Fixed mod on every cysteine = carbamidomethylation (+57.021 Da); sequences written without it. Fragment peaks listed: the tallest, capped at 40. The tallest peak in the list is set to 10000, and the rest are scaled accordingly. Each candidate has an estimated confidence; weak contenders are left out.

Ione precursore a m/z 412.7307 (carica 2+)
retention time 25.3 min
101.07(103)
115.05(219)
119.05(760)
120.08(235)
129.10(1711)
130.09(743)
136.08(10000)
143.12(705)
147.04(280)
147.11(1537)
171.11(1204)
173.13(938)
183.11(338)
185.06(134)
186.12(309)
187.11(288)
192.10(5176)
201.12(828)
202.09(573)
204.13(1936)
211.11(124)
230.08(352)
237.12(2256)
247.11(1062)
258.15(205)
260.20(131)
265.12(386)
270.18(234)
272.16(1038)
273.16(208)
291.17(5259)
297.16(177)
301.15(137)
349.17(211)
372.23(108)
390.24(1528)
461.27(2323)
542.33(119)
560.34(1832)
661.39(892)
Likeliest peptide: YTVAVSGK [99%]
Molecular formula: C37H61N9O12 | Calculated monoisotopic mass: 823.4440 Da | Mass error: +3.5 ppm | Share of listed intensity explained: 82% | Backbone bonds with an ion: 7 of 7 | Observed mass: 823.447 Da | Residues the ladder does not order: none
Peak identities:
  129.10 y1-H2O
  130.09 y1-NH3
  136.08 immonium Y
  143.12 int(VA-CO)
  147.11 y1
  171.11 int(VA)
  173.13 int(TV-CO)
  183.11 int(TV-H2O)
  186.12 y2-H2O
  187.11 y2-NH3
  201.12 int(TV)
  204.13 y2
  237.12 a2
  247.11 b2-H2O
  258.15 int(AVS)
  265.12 b2
  270.18 int(VAV)
  272.16 y6-NH3^2
  273.16 y3-H2O
  291.17 y3
  372.23 y4-H2O
  390.24 y4
  461.27 y5
  542.33 y6-H2O
  560.34 y6
  661.39 y7

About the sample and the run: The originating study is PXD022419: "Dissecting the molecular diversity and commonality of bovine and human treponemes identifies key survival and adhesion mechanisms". Sample conditions: material: cell pellet. Peptides were generated by digestion with trypsin. Measured on Q Exactive.